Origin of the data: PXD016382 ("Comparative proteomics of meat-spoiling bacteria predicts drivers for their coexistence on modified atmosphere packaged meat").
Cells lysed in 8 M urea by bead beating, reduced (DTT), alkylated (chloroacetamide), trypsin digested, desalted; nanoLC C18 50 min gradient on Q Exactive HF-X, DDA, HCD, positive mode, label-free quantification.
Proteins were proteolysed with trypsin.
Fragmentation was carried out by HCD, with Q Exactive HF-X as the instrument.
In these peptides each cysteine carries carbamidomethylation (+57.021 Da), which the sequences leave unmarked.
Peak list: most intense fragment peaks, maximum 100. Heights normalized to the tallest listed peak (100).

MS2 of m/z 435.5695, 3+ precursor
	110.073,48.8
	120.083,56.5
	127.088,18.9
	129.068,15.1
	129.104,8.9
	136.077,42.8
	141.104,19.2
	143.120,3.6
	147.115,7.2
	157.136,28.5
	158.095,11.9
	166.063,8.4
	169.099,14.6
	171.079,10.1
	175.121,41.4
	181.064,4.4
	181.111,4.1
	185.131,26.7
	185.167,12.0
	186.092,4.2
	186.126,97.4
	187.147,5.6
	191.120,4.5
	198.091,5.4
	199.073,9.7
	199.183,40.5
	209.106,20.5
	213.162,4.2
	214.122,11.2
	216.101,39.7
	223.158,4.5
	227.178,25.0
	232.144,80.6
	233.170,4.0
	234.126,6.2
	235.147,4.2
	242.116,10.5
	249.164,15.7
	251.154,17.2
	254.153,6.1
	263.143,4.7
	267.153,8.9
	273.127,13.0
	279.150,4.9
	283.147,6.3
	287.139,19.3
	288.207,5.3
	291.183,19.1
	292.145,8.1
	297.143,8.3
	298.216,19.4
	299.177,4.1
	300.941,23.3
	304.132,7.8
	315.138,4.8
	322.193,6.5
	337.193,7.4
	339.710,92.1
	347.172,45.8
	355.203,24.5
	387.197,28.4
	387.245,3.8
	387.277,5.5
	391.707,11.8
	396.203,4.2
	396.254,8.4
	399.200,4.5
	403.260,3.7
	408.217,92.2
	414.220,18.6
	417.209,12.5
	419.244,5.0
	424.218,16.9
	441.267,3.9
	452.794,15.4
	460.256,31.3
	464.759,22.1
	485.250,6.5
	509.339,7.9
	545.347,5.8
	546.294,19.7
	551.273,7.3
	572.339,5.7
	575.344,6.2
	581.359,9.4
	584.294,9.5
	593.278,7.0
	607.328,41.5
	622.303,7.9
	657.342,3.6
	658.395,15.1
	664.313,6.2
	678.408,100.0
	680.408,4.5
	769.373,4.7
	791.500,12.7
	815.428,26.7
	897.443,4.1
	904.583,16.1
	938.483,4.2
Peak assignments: 175.121 y1 +R, 232.144 y2 +G, 347.172 y3 +D, 460.256 y4 +L, 607.328 y5 +F, 815.428 y7 +HA, 408.217 y7++, 464.759 y8++ +I, 546.294 y9++ +Y, 214.122 b2 +NV, 158.095 y1-NH3, 414.220 b7-H2O++, 186.126 a2, 322.193 int IHA, 110.073 imm. H, 120.083 imm. F, 136.077 imm. Y
Possible peptides: {"NVYIHAFLDGR": "99%"}
Modifications: none; Molecular formula: C60H89N17O16; Calculated monoisotopic mass: 1303.6673 Da; Precursor error: +14.8 ppm; Explained intensity: 40%; Bond coverage: 8 of 10; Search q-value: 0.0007; Taxon: Carnobacterium maltaromaticum; Observed mass: 1303.687 Da; Order not shown by the fragments: N1-V2, H5-A6